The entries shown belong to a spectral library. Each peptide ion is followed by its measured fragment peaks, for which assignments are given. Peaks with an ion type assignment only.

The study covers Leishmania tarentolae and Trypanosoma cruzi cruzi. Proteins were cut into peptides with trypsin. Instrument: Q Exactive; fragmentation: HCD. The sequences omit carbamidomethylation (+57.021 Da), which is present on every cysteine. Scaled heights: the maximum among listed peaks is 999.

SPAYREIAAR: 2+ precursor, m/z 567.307
86.097 36 L/I immonium
112.087 152 R-NH3 immonium
141.102 66 PA-CO internal
157.097 347 a2
157.109 53 y1-H2O
158.092 187 y1-NH3
167.082 57 b2-H2O
169.097 81 PA internal
175.119 999 y1
185.092 295 b2
229.130 156 y2-NH3
238.118 33 b3-H2O
246.156 56 y2
256.129 237 b3
300.167 93 y3-NH3
317.192 101 y3
430.277 207 y4
515.278 66 y9-NH3++
523.793 45 y9++
541.311 43 y5-H2O
558.794 125 p-NH3++
559.321 198 y5
575.291 71 b5
698.394 136 y6-NH3
704.336 134 b6
817.418 57 b7
861.459 172 y7-NH3
888.458 108 b8
931.494 158 a9
932.501 258 y8-NH3
959.495 295 b9
Certainty: 99%

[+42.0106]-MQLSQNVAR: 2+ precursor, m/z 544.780
84.045 372 Q-NH3 immonium
86.097 162 L/I immonium
87.056 17 N immonium
101.071 999 Q immonium
104.053 317 M immonium
112.088 18 R-NH3 immonium
146.064 472 a1
158.093 25 y1-NH3
174.059 587 b1
175.119 220 y1
198.087 21 SQ-H2O internal
201.123 16 LS internal
214.155 116 QL-CO internal
216.099 55 SQ internal
229.130 21 y2-NH3
242.151 54 QL internal
246.156 206 y2
274.122 42 a2
302.116 600 b2
311.171 35 QLS-H2O internal
329.182 16 QLS internal
330.141 28 SQN internal
345.225 67 y3
415.200 72 b3
429.208 22 SQNV internal
442.241 19 y4-NH3
449.250 41 y8-H2O++
459.267 161 y4
570.301 45 y5-NH3
587.326 208 y5
656.350 29 y6-H2O
657.332 42 y6-NH3
674.359 853 y6
770.419 32 y7-NH3
787.443 482 y7
898.477 72 y8-NH3
915.503 97 y8
Certainty: 99%

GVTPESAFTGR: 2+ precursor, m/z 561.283
84.045 265 E-H2O immonium
102.056 205 E immonium
112.087 156 R-NH3 immonium
120.081 259 F immonium
129.102 999 a2
157.097 655 b2
158.092 74 y1-NH3
175.119 319 y1
232.140 114 y2
258.144 184 b3
333.187 142 y3
432.713 144 y8++
480.255 196 y4
551.293 132 y5
638.328 735 y6
749.359 115 y7-H2O
767.370 272 y7
864.421 980 y8
965.476 92 y9
Certainty: 99%